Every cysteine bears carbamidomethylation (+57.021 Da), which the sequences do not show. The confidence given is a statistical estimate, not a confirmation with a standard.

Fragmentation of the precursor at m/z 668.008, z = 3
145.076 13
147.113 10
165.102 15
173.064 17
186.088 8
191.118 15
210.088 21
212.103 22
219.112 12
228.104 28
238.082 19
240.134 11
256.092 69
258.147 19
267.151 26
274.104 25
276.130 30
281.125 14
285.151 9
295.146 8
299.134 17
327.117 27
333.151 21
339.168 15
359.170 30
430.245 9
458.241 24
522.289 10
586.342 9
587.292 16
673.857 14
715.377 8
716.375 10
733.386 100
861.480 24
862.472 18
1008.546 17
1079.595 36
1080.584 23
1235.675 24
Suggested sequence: DGTAFFQGVAFKPNFVEK [90%]
PTMs: none | Molecular formula: C95H136N22O26 | Calculated mass: 2000.9996 Da | Intensity explained: 59% | Backbone bonds with an ion: 8 of 17 | Taxon: Streptococcus pneumoniae | Neutral mass: 2001.002 Da | Order taken from the database: D1-T3, A4-Q7, G8-V9, P13-N14, F15-E17
Ion assignments: 147.113 (y1), 522.289 (y4), 733.386 (y6), 861.480 (y7), 1008.546 (y8), 1079.595 (y9), 1235.675 (y11), 274.104 (b3), 258.147 (y2-H2O), 715.377 (y6-H2O), 673.857 (y12-NH3²⁺), 256.092 (b3-H2O), 186.088 (internal QG), 191.118 (internal AF-CO), 212.103 (internal PN), 219.112 (internal AF), 267.151 (internal FF-CO), 295.146 (internal FF), 359.170 (internal PNF), 458.241 (internal PNFV)

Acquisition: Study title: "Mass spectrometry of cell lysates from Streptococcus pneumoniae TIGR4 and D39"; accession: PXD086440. Organisms in this study: Streptococcus pneumoniae TIGR4 and Streptococcus pneumoniae D39. The sample: strain: D39; genotype: wild type; material: cell lysate; extract: size-exclusion fractions 4-5, >10 kDa, SDS-PAGE band. Peptides were generated by digestion with trypsin. Analysis was carried out on Q Exactive HF.